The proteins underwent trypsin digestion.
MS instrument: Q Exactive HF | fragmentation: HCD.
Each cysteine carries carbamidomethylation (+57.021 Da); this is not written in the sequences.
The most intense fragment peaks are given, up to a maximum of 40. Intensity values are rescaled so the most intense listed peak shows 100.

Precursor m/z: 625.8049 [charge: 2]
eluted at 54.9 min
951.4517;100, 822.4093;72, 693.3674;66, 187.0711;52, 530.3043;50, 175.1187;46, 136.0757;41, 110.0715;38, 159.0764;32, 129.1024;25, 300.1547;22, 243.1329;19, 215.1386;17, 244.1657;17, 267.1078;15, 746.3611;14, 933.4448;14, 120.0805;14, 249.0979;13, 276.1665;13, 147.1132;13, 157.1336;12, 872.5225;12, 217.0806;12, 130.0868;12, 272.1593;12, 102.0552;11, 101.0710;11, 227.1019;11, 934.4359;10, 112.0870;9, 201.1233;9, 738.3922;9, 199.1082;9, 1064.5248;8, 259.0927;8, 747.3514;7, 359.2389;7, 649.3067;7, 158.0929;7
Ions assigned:
951.4517	y8
822.4093	y7
693.3674	y6
187.0711	b2
530.3043	y5
175.1187	y1
136.0757	immonium Y
159.0764	a2
300.1547	b3
243.1329	int IE
215.1386	int IE-CO
933.4448	y8-H2O
272.1593	a3
102.0552	immonium E
112.0870	immonium R-NH3
259.0927	int EE
359.2389	y3
158.0929	y1-NH3
Putative IDs:
#1 DAIEEYGNAIR - 99%
Chemical formula: C53H83N15O20
Monoisotopic mass: 1249.5939 Da
Error: +1.1 ppm
Bonds covered: 7 of 10
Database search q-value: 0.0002
Observed mass: 1249.595 Da